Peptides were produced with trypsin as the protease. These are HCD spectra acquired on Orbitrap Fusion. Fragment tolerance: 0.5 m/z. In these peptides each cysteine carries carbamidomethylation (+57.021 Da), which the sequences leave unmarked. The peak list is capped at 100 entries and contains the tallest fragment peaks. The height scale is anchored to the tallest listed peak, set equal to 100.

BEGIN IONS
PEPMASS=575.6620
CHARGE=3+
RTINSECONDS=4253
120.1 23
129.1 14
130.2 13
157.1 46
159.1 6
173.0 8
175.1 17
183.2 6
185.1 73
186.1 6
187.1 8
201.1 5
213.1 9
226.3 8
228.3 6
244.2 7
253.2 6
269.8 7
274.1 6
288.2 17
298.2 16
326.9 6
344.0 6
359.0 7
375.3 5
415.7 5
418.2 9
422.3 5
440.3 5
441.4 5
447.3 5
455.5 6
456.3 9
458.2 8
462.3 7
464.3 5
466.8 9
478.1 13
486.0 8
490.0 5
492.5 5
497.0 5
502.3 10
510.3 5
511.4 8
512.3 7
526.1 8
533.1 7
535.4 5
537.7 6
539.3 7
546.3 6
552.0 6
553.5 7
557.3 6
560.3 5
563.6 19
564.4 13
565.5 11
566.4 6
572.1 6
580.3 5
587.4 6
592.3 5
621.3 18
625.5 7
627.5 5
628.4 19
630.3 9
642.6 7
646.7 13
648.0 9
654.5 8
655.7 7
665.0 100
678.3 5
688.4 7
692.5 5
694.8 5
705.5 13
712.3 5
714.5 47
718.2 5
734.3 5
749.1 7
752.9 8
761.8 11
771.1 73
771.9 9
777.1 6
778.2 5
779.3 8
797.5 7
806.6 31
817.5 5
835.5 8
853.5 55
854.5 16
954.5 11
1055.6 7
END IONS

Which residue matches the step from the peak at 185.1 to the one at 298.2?
It works out to 113.1, which fits leucine or isoleucine (L/I) (residue mass 113.1).

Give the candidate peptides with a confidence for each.
IALVSDATTPKPLGWR [99%]

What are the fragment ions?
a2 or y1-18 = 157.1; imm. W = 159.1; y1 = 175.1; b2 = 185.1; b3 = 298.2; y3 = 418.2; a5 = 456.3; y8^2 = 478.1; y10^2 = 563.6; y11^2 = 621.3; y5 = 628.4; b13^2 = 654.5; y12^2 = 665.0; y13-18^2 = 705.5; y13^2 = 714.5; y14^2 = 771.1; y15^2 = 806.6; y7-18 = 835.5; y7 = 853.5; y7 iso1 = 854.5; y8 = 954.5; y9 = 1055.6

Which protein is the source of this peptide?
Beta-mannosidase B (N4G62_05640, A0ABU5LNJ4, Sphingomonas sanguinis), residues 700 to 715; number of other genes with the same peptide: 4.

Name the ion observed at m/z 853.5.
Identity of m/z 853.5: y7 - the last 7 residues (PKPLGWR), charge 1+.

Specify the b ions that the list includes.
b2, b3 and b13.

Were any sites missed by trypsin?
No, none.